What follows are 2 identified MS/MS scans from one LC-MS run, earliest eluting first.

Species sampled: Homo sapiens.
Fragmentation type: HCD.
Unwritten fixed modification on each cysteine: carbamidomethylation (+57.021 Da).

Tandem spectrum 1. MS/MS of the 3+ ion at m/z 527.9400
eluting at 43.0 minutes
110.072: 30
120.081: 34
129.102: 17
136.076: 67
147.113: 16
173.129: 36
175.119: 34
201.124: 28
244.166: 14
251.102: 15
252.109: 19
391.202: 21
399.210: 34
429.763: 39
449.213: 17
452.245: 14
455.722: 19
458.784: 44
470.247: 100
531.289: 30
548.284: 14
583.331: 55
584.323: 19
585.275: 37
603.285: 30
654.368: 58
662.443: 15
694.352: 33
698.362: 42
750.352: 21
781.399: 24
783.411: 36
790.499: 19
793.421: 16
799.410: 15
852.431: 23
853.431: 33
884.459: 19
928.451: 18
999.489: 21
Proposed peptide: HNLYGLTEAIASHR, probability 0.99
Precursor error: -4.9 ppm
Source protein: Lysosomal alpha-glucosidase (GAA, P10253)
Fragment assignments: 110.072: Imm-H; 136.076: Imm-Y; 175.119: y1; 252.109: b2; 391.202: b7-H2O 2+; 399.210: y3; 455.722: b8-H2O 2+; 470.247: y4; 583.331: y5; 585.275: b5; 654.368: y6; 698.362: b6; 781.399: b7-H2O; 783.411: y7; 799.410: b7; 884.459: y8; 928.451: b8; 999.489: b9

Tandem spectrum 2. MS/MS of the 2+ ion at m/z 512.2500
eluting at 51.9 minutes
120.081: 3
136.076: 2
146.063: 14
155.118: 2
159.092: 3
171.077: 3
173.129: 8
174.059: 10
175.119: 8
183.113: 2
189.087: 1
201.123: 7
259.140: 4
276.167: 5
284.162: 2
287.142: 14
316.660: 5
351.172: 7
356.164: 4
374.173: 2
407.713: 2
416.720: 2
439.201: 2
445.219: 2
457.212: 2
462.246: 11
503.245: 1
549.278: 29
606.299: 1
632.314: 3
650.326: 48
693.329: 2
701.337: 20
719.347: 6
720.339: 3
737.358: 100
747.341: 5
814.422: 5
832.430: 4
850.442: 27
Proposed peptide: [+42.0106]-MLSTSWTR, probability 0.99
Precursor error: -0.1 ppm
Source protein: Lysosomal alpha-glucosidase (GAA, P10253)
Fragment assignments: 146.063: a1; 159.092: Imm-W; 171.077: internal ST-H2O; 173.129: internal LS-CO; 174.059: b1; 175.119: y1; 183.113: internal LS-H2O; 189.087: internal ST; 201.123: internal LS; 259.140: y2-NH3; 276.167: y2; 287.142: b2; 316.660: y5-H2O 2+; 356.164: b3-H2O; 374.173: b3; 416.720: y7-H2O 2+; 445.219: y3-NH3; 457.212: b4-H2O; 462.246: y3; 503.245: p-H2O 2+; 549.278: y4; 632.314: y5-H2O; 650.326: y5; 719.347: y6-H2O; 737.358: y6; 832.430: y7-H2O; 850.442: y7